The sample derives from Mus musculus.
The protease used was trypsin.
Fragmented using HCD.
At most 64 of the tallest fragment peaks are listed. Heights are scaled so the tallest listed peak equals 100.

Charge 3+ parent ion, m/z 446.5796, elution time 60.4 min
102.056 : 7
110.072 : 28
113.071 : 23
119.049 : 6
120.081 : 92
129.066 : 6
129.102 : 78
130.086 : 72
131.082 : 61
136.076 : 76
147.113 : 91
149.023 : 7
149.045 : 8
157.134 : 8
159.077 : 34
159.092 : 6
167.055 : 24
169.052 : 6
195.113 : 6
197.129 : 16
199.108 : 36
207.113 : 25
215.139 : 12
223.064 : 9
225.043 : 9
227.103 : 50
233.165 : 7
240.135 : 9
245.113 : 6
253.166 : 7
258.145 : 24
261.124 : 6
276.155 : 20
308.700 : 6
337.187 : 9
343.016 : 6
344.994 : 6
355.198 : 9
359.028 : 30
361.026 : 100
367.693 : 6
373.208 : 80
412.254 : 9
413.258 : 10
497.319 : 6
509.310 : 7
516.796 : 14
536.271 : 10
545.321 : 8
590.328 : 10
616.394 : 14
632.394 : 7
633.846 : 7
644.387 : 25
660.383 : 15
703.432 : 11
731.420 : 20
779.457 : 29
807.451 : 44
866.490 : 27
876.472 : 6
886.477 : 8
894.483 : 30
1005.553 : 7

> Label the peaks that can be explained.
147.113 y1 +K | 276.155 y2 +E | 373.208 y3 +P | 536.271 y4 +Y | 516.796 y9^2 | 590.328 y10^2 +F | 633.846 y11^2 +S | 159.077 b2 +AS | 129.102 y1-H2O | 130.086 y1-NH3 | 258.145 y2-H2O | 355.198 y3-H2O | 131.082 a2 | 129.066 internal-AG | 199.108 internal-PE-CO | 227.103 internal-PE | 261.124 internal-YP | 102.056 Imm-E | 120.081 Imm-F | 136.076 Imm-Y

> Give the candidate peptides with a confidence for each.
  ASFLRAGVYPEK	99%

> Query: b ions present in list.
b2.

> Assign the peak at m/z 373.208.
The ion y3 gives the peak at m/z 373.208; it corresponds to the last 3 residues (PEK), charge 1+.

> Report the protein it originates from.
Dynamin-2 (Dnm2, P39054), residues 618 to 629.

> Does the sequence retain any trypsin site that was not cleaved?
The number of missed sites is 1: after R5.